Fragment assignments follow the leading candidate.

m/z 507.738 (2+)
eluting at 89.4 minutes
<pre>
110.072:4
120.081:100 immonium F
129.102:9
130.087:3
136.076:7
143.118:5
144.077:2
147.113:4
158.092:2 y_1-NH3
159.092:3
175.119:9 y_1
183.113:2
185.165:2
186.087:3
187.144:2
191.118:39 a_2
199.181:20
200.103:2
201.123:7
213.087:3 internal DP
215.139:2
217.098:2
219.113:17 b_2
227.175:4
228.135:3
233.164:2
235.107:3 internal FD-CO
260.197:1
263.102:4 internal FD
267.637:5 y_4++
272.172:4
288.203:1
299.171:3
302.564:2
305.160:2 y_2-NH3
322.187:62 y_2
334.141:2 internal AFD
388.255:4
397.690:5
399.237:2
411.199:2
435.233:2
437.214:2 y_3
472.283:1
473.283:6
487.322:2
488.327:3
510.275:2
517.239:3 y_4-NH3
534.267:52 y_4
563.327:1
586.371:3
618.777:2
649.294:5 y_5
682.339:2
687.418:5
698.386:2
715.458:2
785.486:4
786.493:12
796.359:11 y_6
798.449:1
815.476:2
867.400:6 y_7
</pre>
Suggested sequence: FAFDPDFR, confident
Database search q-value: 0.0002; Protein match: Elongation factor 1-gamma (GEV33_012805, A0A8J6H906); Residues: 174-181; Taxon: Tenebrio molitor; Stretches of unproven order: none

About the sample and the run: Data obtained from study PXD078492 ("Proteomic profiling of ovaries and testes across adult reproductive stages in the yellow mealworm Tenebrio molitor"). Sample from Tenebrio molitor. Experimental condition: material: ovary; time: 1 days post-eclosion. Protease: trypsin. MS2 spectra: HCD, acquired on Q Exactive HF.